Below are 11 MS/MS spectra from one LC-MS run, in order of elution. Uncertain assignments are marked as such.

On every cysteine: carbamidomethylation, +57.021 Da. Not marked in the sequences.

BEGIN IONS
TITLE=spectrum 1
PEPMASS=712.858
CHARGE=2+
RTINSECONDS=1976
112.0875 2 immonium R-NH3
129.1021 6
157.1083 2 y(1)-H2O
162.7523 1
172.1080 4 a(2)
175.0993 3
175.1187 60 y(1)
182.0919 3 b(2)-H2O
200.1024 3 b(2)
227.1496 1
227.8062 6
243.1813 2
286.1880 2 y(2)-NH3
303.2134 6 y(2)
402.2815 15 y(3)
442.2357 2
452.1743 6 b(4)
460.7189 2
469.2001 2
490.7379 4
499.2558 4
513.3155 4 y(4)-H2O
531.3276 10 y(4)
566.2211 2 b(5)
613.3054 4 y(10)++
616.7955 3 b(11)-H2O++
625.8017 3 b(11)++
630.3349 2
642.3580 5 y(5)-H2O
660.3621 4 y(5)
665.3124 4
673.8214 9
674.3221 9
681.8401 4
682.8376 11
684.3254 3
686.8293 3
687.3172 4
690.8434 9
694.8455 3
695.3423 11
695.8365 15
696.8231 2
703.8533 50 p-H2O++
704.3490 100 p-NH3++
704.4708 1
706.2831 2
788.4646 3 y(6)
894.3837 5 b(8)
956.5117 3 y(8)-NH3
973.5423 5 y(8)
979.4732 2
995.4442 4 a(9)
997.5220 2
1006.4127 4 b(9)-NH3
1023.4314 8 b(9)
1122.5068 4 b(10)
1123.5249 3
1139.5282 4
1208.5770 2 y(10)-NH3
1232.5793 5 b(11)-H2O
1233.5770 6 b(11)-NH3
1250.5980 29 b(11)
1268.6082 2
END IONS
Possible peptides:
1. QATENAKEEVKR plus a sodium ion in place of a proton (+21.982 Da), site not determined [high]
Neutral mass: 1423.701 Da

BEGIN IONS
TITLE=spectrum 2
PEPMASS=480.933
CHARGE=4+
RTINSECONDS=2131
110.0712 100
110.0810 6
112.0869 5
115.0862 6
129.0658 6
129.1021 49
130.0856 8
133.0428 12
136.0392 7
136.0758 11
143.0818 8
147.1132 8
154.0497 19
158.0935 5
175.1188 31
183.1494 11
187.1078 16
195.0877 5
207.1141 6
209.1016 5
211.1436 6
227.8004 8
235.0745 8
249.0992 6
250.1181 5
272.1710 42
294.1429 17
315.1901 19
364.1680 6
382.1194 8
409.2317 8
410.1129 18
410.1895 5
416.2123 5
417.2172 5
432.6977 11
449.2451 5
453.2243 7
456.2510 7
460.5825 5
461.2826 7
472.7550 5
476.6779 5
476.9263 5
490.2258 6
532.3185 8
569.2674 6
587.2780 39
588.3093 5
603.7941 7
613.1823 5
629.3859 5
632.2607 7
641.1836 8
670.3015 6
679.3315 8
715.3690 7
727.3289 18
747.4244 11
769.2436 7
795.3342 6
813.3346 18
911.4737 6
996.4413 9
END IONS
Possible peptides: unknown
Neutral mass: 1919.703 Da

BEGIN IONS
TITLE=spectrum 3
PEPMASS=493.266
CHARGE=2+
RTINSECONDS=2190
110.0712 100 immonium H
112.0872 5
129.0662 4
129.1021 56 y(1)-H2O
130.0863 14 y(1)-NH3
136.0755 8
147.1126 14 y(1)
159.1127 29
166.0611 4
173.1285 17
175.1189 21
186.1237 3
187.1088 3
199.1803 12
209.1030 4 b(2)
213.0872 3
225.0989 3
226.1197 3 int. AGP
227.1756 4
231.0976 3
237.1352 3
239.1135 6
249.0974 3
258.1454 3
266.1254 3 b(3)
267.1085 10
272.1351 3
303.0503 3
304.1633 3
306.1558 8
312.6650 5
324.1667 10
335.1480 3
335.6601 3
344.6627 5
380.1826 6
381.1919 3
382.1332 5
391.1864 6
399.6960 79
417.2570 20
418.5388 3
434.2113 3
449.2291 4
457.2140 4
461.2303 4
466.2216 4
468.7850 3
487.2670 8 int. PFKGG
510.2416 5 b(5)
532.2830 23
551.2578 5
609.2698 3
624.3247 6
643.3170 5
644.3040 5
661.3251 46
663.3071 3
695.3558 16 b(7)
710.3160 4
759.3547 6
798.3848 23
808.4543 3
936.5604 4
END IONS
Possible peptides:
1. HAGPFKGGSK [very low]
2. IIAHTQM[Oxidation]R [very low]
Another sequence also explains some of the peaks.
Neutral mass: 984.517 Da

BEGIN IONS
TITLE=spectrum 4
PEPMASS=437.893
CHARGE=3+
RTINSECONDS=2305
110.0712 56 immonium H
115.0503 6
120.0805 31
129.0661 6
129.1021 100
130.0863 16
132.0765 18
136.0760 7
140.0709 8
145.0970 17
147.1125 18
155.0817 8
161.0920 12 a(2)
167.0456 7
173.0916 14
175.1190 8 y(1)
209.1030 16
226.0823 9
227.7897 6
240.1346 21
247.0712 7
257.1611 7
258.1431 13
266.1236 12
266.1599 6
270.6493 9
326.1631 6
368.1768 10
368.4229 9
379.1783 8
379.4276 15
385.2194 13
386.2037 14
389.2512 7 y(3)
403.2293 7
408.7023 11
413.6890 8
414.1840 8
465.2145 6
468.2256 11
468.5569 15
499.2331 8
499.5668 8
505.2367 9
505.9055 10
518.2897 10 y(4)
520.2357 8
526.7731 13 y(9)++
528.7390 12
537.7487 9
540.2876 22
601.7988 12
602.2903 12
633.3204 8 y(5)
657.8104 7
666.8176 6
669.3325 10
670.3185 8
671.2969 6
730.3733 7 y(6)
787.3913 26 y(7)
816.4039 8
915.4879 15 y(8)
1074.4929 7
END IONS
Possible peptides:
1. TSAHKGPDETLR [very high]
Matched intensity: 20%
Bond coverage: 8 of 11
Neutral mass: 1310.657 Da
Residues the ladder does not order: T1-A3, T10-L11

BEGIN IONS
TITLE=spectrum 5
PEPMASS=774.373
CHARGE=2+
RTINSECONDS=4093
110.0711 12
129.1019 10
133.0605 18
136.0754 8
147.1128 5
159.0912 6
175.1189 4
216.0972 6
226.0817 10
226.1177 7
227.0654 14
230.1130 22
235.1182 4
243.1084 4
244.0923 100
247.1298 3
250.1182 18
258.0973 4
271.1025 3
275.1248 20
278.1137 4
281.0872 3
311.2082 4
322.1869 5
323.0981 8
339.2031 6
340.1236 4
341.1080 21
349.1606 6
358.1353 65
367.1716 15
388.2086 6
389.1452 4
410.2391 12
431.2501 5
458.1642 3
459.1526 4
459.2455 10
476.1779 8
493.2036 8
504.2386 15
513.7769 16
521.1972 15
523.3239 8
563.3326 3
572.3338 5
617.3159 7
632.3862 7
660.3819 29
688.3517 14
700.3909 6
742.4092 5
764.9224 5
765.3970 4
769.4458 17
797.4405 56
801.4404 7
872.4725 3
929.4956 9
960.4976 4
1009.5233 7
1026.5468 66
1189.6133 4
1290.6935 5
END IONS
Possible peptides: no confident match
Neutral mass: 1546.731 Da

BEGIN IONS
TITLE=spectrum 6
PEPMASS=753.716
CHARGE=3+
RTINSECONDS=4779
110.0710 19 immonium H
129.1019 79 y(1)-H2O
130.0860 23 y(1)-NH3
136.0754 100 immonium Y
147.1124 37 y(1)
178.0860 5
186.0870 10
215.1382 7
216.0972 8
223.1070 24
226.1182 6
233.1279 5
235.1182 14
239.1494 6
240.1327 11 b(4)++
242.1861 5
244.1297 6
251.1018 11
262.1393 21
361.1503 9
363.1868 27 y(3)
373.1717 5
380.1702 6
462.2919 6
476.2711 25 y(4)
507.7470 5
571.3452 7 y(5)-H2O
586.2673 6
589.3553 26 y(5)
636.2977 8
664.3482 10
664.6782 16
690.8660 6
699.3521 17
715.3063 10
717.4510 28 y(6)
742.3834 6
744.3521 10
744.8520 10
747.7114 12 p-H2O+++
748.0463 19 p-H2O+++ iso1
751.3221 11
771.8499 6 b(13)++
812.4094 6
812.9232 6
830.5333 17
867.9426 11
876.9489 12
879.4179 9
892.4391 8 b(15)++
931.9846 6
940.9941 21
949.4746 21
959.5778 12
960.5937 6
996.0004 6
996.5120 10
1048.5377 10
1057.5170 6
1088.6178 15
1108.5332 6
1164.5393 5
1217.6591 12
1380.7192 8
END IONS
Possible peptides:
1. LLHDEQST[Dehydrated]DDSRYKLLESK [very low]
2. LLHDEQSTDDS[Dehydrated]RYKLLESK [very low]
3. LLHDEQSTD[Dehydrated]DSRYKLLESK [very low]
4. LLHDEQSTDD[Dehydrated]SRYKLLESK [very low]
Positional isomers that this scan does not fully resolve.
Neutral mass: 2258.126 Da

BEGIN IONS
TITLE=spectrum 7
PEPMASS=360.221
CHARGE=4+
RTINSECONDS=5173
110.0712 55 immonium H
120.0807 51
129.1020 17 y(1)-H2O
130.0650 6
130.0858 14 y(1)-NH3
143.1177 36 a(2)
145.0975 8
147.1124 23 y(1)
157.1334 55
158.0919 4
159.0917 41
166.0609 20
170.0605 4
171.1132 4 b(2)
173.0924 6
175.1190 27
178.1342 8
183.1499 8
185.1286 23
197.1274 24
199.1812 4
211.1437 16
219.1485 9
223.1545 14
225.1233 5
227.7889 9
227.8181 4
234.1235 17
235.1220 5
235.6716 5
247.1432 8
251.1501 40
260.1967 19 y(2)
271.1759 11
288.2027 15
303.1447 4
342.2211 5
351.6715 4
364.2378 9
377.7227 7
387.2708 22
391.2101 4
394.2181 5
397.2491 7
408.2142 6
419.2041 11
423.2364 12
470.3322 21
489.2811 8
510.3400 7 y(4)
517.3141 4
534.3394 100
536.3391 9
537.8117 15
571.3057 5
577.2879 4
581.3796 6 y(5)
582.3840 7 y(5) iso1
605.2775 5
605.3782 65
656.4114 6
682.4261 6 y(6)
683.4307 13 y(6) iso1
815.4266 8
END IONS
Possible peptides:
1. IGEEIVITAHILK selected as M+2 [moderate]
Neutral mass: 1436.855 Da (M+2 peak)

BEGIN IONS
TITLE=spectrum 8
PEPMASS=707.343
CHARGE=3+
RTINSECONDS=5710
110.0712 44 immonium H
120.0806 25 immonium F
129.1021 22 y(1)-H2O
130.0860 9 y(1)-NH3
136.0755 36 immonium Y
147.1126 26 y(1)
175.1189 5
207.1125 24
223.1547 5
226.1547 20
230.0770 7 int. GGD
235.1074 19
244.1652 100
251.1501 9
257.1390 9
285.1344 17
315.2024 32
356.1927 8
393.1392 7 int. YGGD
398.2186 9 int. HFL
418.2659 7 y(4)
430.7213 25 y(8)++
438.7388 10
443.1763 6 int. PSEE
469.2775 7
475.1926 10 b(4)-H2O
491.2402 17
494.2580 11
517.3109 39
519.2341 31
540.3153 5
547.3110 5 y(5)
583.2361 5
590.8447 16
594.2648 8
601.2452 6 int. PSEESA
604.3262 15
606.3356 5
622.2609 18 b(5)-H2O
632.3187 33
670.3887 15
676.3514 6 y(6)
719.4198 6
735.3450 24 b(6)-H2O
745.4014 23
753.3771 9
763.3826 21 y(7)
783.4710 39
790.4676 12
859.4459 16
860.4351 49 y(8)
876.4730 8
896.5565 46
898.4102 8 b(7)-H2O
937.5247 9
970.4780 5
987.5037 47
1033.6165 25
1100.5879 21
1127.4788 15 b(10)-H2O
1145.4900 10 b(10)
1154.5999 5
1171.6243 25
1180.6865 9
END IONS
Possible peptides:
1. EPEHFLYGGDLPSEESALK selected as M+2 [high]
Matched intensity: 34%
Bond coverage: 7 of 18
Neutral mass: 2119.007 Da (M+2 peak)
Residues the ladder does not order: E1-D10, S16-L18

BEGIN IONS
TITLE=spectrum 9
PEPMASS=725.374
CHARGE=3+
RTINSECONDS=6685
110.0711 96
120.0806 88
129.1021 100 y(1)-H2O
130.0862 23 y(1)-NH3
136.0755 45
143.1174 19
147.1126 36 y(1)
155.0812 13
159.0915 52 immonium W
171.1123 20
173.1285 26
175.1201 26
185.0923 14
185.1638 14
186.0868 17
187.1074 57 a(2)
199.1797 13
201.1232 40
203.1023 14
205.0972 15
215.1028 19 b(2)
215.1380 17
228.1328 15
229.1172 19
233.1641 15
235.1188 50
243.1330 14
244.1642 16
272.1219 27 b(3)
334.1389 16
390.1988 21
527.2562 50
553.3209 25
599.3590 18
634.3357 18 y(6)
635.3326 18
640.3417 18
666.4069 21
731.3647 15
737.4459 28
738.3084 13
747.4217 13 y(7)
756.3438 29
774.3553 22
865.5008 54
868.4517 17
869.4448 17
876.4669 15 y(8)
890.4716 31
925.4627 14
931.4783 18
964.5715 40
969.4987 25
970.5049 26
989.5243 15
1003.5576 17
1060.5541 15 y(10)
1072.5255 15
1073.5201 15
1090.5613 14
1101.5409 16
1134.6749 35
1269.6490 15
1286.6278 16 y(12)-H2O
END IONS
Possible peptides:
1. DVGIWLKGEDPSELATTVDK selected as M+1 [high]
Matched intensity: 23%
Bond coverage: 7 of 19
Neutral mass: 2173.100 Da (M+1 peak)
Residues the ladder does not order: D1-V2, I4-D10, P11-S12, A15-D19

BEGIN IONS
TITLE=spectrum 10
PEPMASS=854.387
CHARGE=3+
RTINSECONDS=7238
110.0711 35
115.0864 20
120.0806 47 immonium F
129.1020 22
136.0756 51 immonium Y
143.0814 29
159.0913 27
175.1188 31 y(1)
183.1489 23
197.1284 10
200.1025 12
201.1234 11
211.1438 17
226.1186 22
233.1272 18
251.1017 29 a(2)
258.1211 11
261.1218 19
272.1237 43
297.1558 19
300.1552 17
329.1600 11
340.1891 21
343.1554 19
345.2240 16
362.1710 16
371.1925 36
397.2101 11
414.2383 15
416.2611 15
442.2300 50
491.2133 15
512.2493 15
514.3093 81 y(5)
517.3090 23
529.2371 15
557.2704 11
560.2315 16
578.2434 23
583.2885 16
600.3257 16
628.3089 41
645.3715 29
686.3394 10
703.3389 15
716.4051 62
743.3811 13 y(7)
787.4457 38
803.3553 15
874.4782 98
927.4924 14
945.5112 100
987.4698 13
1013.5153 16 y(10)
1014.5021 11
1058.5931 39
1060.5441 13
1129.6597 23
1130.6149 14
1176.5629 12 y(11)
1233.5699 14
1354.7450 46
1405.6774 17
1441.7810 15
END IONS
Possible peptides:
1. DYPLELFMSQCYGNVNDPGKGR selected as M+1 [low]
2. DYPLELFMSQ[Deamidated]CYGNVNDPGKGR [very low]
A deamidated peptide is hard to tell from a heavier isotope of the unmodified one.
Neutral mass: 2560.139 Da (M+1 peak)

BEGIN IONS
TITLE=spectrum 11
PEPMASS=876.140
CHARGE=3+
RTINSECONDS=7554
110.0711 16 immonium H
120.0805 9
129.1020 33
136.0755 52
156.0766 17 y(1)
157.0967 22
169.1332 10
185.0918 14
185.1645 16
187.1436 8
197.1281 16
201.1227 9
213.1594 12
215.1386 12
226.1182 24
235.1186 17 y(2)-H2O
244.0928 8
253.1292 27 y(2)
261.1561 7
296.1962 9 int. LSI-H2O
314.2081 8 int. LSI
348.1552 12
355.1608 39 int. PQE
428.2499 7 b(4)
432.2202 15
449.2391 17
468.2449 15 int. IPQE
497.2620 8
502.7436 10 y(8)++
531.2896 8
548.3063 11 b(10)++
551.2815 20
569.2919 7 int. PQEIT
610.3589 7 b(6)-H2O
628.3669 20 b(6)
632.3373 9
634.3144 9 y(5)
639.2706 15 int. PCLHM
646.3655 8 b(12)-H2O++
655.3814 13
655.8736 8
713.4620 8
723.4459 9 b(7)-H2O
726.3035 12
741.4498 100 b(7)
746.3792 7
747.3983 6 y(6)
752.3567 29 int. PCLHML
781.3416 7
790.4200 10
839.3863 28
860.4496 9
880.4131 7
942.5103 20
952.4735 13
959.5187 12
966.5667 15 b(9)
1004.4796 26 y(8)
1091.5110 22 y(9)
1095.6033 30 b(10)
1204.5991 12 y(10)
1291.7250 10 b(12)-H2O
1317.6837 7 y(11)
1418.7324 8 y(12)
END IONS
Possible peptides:
1. KGELSIIPQEITLLSPCLHMLPH [very high]
Matched intensity: 51%
Bond coverage: 14 of 22
Neutral mass: 2625.398 Da
Residues the ladder does not order: K1-L4, S5-I6, P8-Q9, P16-C17, H19-L21

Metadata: Derived from Mus musculus. The study asks how changes in global protein synthesis rates alter protein degradation and dilution rates in mammalian cells. It combines live-cell imaging and modelling with label-free proteomics of mouse fibroblasts (NIH/3T3) and mouse embryonic stem cells (CGR8) treated with cycloheximide or DMSO vehicle. Enzyme: trypsin. Acquisition details: instrument Orbitrap Exploris 480, fragmentation HCD.